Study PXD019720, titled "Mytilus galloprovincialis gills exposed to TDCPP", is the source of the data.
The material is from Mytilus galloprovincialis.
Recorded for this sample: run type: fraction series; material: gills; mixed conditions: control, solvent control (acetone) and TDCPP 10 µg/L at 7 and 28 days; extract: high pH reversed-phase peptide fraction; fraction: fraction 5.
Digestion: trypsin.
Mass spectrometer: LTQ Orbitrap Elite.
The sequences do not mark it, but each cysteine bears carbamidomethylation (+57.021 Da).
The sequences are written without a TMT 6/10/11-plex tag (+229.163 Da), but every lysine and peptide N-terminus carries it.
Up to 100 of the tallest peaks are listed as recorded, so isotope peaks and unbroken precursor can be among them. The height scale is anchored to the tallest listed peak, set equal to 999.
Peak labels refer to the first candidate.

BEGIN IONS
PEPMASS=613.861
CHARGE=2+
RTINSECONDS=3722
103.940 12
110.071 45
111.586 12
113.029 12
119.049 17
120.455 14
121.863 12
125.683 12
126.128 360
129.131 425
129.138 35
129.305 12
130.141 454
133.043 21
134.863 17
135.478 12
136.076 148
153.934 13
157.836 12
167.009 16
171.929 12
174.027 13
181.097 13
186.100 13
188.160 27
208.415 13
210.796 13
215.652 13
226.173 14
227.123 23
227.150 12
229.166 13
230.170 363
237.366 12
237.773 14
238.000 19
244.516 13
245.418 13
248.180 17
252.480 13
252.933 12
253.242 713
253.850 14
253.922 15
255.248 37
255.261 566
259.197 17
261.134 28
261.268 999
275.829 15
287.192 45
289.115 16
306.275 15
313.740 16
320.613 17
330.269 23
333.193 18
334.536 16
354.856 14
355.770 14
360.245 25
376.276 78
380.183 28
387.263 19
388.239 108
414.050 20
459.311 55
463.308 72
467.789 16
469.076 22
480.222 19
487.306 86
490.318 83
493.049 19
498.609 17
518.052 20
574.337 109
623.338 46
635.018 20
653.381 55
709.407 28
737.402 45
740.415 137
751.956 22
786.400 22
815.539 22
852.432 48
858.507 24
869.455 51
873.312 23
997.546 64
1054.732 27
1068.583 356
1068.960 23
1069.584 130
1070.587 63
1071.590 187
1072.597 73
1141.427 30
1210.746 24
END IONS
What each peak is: 126.128 [reporter]; 129.131 [reporter]; 129.138 [reporter]; 130.141 [reporter]; 136.076 [Y immonium]; 230.170 [whole tag]; 259.197 [a1]; 287.192 [b1]; 360.245 [a2]; 376.276 [y1]; 388.239 [b2]; 459.311 [a3]; 487.306 [b3]; 490.318 [y2]; 574.337 [b4]; 653.381 [y3]; 709.407 [a5]; 737.402 [b5]; 740.415 [y4]
Possible sequences:
1) GTVSYNK (99%)
Modified residues: only the fixed ones
Calculated monoisotopic mass: 1225.7072 Da
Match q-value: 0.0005
Taxon: Mytilus galloprovincialis
Observed mass: 1225.707 Da
Stretches of unproven order: none